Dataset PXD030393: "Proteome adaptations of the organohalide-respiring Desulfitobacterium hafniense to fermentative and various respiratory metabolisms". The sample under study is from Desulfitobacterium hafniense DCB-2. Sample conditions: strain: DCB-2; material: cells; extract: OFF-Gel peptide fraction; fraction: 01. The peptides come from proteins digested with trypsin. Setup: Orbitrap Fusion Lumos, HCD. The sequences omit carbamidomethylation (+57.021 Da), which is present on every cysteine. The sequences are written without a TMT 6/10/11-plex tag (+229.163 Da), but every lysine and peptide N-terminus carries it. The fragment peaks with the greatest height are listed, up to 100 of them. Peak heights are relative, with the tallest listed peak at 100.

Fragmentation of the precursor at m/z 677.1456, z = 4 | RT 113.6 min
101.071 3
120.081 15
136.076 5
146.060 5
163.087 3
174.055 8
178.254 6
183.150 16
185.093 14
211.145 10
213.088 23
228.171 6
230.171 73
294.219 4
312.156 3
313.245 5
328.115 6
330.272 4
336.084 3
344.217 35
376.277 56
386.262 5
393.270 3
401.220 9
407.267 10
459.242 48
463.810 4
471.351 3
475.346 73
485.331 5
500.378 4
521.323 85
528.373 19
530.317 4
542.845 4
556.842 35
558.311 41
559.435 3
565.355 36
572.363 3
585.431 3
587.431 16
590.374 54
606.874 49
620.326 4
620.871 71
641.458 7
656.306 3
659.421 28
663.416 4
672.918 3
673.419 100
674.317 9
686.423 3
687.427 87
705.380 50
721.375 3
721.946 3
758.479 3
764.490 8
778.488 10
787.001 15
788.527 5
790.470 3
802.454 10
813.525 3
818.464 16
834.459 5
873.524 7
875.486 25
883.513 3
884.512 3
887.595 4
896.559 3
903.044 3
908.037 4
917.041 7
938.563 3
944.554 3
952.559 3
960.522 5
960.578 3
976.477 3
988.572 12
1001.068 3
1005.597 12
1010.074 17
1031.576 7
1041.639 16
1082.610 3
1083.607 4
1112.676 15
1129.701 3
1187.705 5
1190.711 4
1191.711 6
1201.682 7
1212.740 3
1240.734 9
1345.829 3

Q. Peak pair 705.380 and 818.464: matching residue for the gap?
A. Difference 113.084, in line with leucine or isoleucine (L/I) (residue mass 113.084).

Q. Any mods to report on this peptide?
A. Yes - oxidation to kynurenine on W11.

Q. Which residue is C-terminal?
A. K, that is, lysine.

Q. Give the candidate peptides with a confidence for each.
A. NDVFLGLKPLW(+3.99)SADPDVK
Certainty: very likely, 90%
Also possible: nothing close

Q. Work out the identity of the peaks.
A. {"y1": 376.28, "y2": 475.35, "y3": 590.37, "y4": 687.43, "y5": 802.45, "y7": 960.52, "y13++": 944.55, "b1": 344.22, "b2": 459.24, "b3": 558.31, "b4": 705.38, "b5": 818.46, "b6": 875.49, "b7": 988.57, "b8": 1345.83, "b8++": 673.42, "b9++": 721.95, "b10++": 778.49, "b11++": 873.52, "b12++": 917.04, "b13++": 952.56, "b14++": 1010.07, "y3-H2O": 572.36, "b12-H2O++": 908.04, "b14-H2O++": 1001.07, "a3": 530.32, "a5": 790.47, "a7": 960.58, "int. PL-CO": 183.15, "int. DP-CO": 185.09, "int. PL": 211.15, "int. DP": 213.09, "int. PDV": 312.16, "int. DPD": 328.12, "int. PLW(+3.99)": 401.22, "int. LK": 471.35, "int. GLK": 528.37, "int. LGLK": 641.46, "int. PLW(+3.99)SAD": 674.32, "int. KPLW(+3.99)": 758.48, "Imm-F": 120.08, "tag ion": 230.17}

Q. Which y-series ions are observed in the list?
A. y1, y2, y3, y4, y5, y7 and y13.

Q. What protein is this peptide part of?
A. DUF1330 domain-containing protein (Dhaf_0517, B8FUT8), residues 74 to 91.